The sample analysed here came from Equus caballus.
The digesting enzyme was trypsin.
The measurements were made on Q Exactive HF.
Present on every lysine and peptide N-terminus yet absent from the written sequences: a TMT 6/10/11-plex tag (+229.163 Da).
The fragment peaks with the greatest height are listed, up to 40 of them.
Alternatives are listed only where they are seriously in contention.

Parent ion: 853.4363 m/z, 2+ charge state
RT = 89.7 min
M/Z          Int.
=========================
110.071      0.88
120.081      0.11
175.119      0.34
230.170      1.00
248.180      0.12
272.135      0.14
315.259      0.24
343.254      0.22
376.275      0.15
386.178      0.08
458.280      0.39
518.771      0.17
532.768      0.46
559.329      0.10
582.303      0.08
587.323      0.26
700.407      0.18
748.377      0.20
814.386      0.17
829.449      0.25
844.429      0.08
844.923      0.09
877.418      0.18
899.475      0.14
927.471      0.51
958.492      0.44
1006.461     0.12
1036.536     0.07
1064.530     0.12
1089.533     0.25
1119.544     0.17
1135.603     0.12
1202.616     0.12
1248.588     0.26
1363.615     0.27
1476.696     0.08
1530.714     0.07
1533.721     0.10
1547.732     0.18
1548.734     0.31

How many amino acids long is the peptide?
Peptide length = 12 residues.

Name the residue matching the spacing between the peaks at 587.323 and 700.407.
The two peaks differ by 113.084; this matches leucine or isoleucine (L/I), residue mass 113.084.

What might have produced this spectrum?
IDELEEMLTNNR 99%

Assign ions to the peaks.
175.12 y1+
230.17 tag ion
272.14 y2-NH3+
315.26 a1+
343.25 b1+
386.18 y3-NH3+
458.28 b2+
559.33 a3+
587.32 b3+
700.41 b4+
748.38 y6+
829.45 b5+
844.43 prec-H2O++
844.92 prec-NH3++
877.42 y7+
958.49 b6+
1006.46 y8+
1089.53 b7+
1119.54 y9+
1202.62 b8+
1248.59 y10+
1363.62 y11+

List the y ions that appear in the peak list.
y1, y6, y7, y8, y9, y10 and y11.

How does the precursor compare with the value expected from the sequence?
Using the theoretical m/z of 853.4350, one obtains an error of +1.5 ppm.

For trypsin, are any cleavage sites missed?
No site was missed.

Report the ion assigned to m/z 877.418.
It is y7+ at m/z 877.418: the last 7 residues (EMLTNNR), charge 1+.